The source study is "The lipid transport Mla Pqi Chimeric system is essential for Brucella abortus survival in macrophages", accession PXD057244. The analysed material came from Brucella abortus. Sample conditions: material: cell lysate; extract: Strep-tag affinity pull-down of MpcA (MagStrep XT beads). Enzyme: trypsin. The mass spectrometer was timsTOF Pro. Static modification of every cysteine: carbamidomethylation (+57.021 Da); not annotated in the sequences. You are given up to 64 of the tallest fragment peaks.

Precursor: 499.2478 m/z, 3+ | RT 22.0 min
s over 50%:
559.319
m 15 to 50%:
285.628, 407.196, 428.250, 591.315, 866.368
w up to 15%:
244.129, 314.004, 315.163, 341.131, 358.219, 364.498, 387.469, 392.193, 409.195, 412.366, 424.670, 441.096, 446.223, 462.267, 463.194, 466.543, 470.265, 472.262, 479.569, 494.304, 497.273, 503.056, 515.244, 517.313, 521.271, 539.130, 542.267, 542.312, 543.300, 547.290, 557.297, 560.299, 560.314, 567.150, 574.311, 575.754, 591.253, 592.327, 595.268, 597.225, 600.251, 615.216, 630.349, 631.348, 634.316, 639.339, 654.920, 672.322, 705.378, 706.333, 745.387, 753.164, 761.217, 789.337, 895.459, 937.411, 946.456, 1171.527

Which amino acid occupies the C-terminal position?
Arginine (R)

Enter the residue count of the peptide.
Residue count: 13.

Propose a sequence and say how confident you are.
KDALYCDAPSSIR
ID confidence: confident, 99%

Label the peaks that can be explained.
y5: 559.32
b7: 866.37
b5: 591.32
b4: 428.25
b2: 244.13
b3: 315.16
y7: 745.39
b8: 937.41
y4: 462.27
y6: 630.35

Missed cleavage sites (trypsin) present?
Cleavage was missed after K1, for a total of 1.

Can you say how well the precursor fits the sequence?
Calculation gives m/z 499.2452, hence an error of +5.3 ppm.

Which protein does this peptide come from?
Isoleucine--tRNA ligase (ileS, P0C123), residues 772 to 784.

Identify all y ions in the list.
y4, y5, y6 and y7.